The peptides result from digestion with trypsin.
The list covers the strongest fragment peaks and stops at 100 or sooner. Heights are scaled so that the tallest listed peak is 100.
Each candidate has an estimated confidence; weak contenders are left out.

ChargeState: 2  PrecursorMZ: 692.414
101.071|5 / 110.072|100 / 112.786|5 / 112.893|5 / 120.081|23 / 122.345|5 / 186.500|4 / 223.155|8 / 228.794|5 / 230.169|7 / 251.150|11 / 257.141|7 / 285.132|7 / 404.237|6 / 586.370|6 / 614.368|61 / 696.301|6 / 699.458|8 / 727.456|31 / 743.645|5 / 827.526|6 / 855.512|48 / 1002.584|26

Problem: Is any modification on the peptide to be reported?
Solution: Yes, report a TMT 6/10/11-plex tag on the N-terminus.

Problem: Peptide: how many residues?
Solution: Residues: 10.

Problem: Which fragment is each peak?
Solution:
- b2 +(+229.16)-SS, 404.237
- b4 +PL, 614.368
- b5 +I, 727.456
- b6 +Q, 855.512
- b7 +F, 1002.584
- a5, 699.458
- a6, 827.526
- HL-CO internal, 223.155
- HL internal, 251.150
- Imm-Q, 101.071
- Imm-H, 110.072
- Imm-F, 120.081
- tag ion, 230.169

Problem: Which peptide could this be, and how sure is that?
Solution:
  (+229.16)-SSPLIQFHLL, secure

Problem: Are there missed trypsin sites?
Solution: None.

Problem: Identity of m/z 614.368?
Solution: The identity of the m/z 614.368 peak is b4: the first 4 residues (SSPL), charge 1+.